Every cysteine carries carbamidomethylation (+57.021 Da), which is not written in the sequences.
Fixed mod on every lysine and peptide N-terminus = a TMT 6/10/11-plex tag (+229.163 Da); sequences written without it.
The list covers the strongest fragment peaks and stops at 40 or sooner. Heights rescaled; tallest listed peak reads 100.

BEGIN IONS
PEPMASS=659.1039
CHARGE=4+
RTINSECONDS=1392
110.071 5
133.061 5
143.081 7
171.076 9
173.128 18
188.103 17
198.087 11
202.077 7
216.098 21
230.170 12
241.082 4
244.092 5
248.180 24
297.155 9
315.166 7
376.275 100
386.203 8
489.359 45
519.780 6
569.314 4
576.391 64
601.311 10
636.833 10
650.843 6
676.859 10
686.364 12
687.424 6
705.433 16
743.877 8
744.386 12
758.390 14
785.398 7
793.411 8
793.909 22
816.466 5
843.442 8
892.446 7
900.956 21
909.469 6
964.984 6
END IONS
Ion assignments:
y1	376.275
y2	489.359
y3	576.391
y4	705.433
b11²⁺	676.859
b12²⁺	758.390
b13²⁺	793.909
b14²⁺	843.442
b15²⁺	900.956
b16²⁺	964.984
y4-H2O	687.424
y5-NH3	816.466
b13-NH3²⁺	785.398
b15-NH3²⁺	892.446
internal SQ-CO	188.103
internal SQ-H2O	198.087
internal SQ	216.098
internal DQ	244.092
H immonium	110.071
whole tag	230.170
Peptide: NTVAITSQNHGYAVDQESLK
Confidence in the match: high
PTMs: only the fixed ones
Molecular formula: C108[13C]8H187N29[15N]2O38
Theoretical neutral mass: 2632.3862 Da
Precursor mass error: +0.1 ppm
Cleavages seen: 9 of 19
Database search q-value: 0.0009
Source protein: Carbamoyl phosphate synthase small chain (carA, A0A411DL19)
Measured neutral mass: 2632.386 Da

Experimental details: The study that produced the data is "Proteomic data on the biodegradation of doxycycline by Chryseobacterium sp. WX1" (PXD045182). The origin of the sample is Chryseobacterium sp. P567. Sample conditions: strain: WX1; material: cells; time: 24 h; medium: doxycycline degradation medium. Digestion of the proteins employed trypsin. Measured on Orbitrap Exploris 480 (HCD).